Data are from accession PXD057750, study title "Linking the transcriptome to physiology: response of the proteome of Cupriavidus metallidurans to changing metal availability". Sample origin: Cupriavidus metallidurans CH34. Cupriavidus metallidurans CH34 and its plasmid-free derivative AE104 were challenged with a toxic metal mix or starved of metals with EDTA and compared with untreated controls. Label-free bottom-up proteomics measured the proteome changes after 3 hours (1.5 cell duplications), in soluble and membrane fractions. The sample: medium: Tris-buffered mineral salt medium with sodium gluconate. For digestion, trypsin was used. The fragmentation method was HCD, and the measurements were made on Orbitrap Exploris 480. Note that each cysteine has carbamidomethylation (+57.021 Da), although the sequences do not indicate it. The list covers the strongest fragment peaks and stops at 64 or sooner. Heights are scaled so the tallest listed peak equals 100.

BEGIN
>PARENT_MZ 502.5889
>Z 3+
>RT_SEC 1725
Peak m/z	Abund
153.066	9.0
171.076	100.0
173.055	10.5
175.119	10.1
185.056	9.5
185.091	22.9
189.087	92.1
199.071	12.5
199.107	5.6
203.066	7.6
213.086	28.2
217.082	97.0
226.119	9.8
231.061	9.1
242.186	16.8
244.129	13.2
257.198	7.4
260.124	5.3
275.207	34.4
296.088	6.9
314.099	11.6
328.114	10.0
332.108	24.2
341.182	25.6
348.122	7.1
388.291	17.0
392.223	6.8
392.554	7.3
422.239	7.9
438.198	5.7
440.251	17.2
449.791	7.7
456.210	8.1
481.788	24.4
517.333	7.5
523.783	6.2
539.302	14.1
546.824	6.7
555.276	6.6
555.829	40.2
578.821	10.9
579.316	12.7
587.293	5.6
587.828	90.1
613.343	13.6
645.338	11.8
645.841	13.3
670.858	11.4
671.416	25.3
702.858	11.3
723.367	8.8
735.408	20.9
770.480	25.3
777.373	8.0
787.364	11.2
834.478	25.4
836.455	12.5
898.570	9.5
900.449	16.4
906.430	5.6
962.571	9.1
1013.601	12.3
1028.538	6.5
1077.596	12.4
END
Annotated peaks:
185.09 internal DP-CO
189.09 a(2)
199.07 b(2)-H2O
203.07 internal DD-CO
213.09 internal DP
217.08 b(2)
231.06 internal DD
242.19 internal LK
244.13 internal DK
257.20 y(2)-H2O
275.21 y(2)
314.10 b(3)-H2O
328.11 internal DDP
332.11 b(3)
341.18 internal PDK
348.12 internal M[Oxidation]AE
388.29 y(3)
392.22 y(10) 3+
392.55 y(10) 3+ M+1
440.25 internal PDKV
449.79 y(8)-CH4SO 2+
456.21 internal DPDK
481.79 y(8) 2+
517.33 y(4)
539.30 y(9) 2+
555.83 y(10)-CH4SO 2+
578.82 y(10)-H2O 2+
579.32 y(10)-NH3 2+
587.83 y(10) 2+
613.34 y(11)-CH4SO 2+
645.34 y(11) 2+
645.84 y(11) 2+ M+1
670.86 y(12)-CH4SO 2+
702.86 y(12) 2+
735.41 y(6)
770.48 y(7)-CH4SO
834.48 y(7)
898.57 y(8)-CH4SO
962.57 y(8)
1013.60 y(9)-CH4SO
1077.60 y(9)
Match: TDDPDKVM[Oxidation]AELKK
Certainty: near certain, 99%
Precursor mass error: +0.4 ppm | Intensity explained: 74% | Backbone bonds with an ion: 10 of 12 | From protein: ABC-type transporter, periplasmic component (Rmet_3518, Q1LHI6) | Location: 325-337 | Precursor neutral mass: 1504.745 Da | Order not fixed by the main ion series: M8-A9